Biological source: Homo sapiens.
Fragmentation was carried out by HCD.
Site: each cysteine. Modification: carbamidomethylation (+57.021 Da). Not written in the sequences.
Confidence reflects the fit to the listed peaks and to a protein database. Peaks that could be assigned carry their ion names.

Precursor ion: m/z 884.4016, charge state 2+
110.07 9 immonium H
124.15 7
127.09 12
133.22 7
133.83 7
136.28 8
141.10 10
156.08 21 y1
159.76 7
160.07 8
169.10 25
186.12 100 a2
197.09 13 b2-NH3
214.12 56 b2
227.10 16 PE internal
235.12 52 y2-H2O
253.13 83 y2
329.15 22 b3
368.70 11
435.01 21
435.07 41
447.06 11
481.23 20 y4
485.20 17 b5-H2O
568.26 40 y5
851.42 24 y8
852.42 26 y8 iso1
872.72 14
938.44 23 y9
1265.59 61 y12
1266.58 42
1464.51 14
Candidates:
1. NVDSSPETSPSVSPMPH, probability 99%
Modifications: none; Monoisotopic mass: 1766.7781 Da; Error: +5.9 ppm; Intensity explained: 71%; From protein: DmX-like protein 2 (DMXL2, Q8TDJ6); Protein positions: 941-957; Order not shown by the fragments: N1-V2, P6-T8, P10-V12, P14-M15